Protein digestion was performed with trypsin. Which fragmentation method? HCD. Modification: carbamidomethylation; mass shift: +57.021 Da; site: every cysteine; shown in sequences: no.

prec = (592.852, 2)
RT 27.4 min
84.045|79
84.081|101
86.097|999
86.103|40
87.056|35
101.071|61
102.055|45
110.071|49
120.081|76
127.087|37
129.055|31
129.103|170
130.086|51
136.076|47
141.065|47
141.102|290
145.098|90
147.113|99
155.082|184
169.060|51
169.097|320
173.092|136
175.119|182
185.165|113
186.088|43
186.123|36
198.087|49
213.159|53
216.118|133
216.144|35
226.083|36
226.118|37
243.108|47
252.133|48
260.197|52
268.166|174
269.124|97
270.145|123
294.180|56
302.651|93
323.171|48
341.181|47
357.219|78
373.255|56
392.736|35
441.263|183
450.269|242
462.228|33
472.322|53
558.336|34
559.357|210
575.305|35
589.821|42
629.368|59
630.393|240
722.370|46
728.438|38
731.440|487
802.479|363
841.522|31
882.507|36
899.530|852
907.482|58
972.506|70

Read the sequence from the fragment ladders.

Taking the precursor at m/z 592.852 with its charge of 2+, we get a neutral mass of 1183.689 Da.

Here is the y series, read from the C-terminus and starting from water plus a proton (19.018):
y1 175.119: +156.101 = R
y3 373.255: +198.136 = maybe V + V
y4 472.322: +99.067 = V
y5 559.357: +87.035 = S
y6 630.393: +71.036 = A
y7 731.440: +101.047 = T
y8 802.479: +71.039 = A
y9 899.530: +97.051 = P
From: last y ion; to: whole peptide (MH+); difference: 285.17 = tentatively V + W, order unknown

What the steps support is [gap 285.17]PATASV[gap 198.136]R; they leave the rest open.

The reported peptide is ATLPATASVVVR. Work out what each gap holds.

285.17 = ATL (calculated 285.169)
198.136 = VV (calculated 198.137)
Peptide mass: 1183.692 Da (calculated).

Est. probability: 99%
Labelled peaks: 86.097 = imm. L/I, 141.102 = int. PA-CO, 145.098 = a2, 155.082 = b2-H2O, 169.097 = int. PA, 173.092 = b2, 175.119 = y1, 252.133 = int. PAT-H2O, 268.166 = b3-H2O, 270.145 = int. PAT, 341.181 = int. PATA, 357.219 = y7-H2O++, 373.255 = y3, 392.736 = y8-H2O++, 441.263 = y9-H2O++, 450.269 = y9++, 472.322 = y4, 559.357 = y5, 630.393 = y6, 731.440 = y7, 802.479 = y8, 882.507 = y9-NH3, 899.530 = y9